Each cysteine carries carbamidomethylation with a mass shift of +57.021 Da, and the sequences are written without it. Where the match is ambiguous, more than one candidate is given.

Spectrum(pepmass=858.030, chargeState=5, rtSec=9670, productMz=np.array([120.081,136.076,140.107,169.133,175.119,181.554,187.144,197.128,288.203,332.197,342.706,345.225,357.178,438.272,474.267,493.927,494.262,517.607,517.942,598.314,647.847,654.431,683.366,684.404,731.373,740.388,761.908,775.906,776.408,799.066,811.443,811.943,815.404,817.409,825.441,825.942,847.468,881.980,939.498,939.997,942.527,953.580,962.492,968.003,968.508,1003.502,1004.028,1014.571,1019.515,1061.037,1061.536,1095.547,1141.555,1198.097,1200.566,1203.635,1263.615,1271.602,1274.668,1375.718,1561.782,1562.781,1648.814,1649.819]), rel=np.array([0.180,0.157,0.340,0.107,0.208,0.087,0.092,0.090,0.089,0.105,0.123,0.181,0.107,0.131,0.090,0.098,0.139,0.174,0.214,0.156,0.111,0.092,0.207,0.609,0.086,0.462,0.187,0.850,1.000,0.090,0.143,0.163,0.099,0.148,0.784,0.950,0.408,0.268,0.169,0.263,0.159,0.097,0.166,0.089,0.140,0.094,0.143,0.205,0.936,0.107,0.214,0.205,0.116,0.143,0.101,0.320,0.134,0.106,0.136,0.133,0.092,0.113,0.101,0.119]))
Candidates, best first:
1) KPRPTRAEGSDVANAVLDGADCIMLSGETAK[Propionyl]GDYPLEAVR (fairly high, 90%)
Explained intensity: 74%
From protein: Pyruvate kinase PKM (PKM, P14618)
Residues the ladder does not order: K1-D11, A20-D21, C22-L25, G27-E28, P35-L36, A38-V39
Matched peaks:
136.076,Y immonium
175.119,y1
342.706,y6++
345.225,y3
357.178,int(K[Propionyl]GD)
474.267,y4
493.927,b14+++
494.262,b14+++ isotope
517.607,b15+++
517.942,b15+++ isotope
598.314,b11++
647.847,b12++
683.366,b13++
684.404,y6
740.388,b14++
775.906,b15++
776.408,b15++ isotope
825.441,b16++
825.942,b16++ isotope
847.468,y7
881.980,b17++
939.498,b18++
939.997,b18++ isotope
962.492,y8
968.003,b19++
968.508,b19++ isotope
1019.515,y9
1061.037,b21++
1061.536,b21++ isotope
1203.635,y10
1274.668,y11
1375.718,y12
1561.782,y14
1562.781,y14 isotope
1648.814,y15
1649.819,y15 isotope

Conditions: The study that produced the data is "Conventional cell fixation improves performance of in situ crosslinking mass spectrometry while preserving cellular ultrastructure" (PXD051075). Organisms in this study: Escherichia coli and Homo sapiens. Experimental condition: strain: A549; material: cells; treatment: no fixation; dose: 1 mM labeling reagent; time: 30 min labeling; medium: Ham's F-12K with 10% FBS. The protein sample was treated with trypsin for digestion. Acquisition: HCD on Orbitrap Eclipse.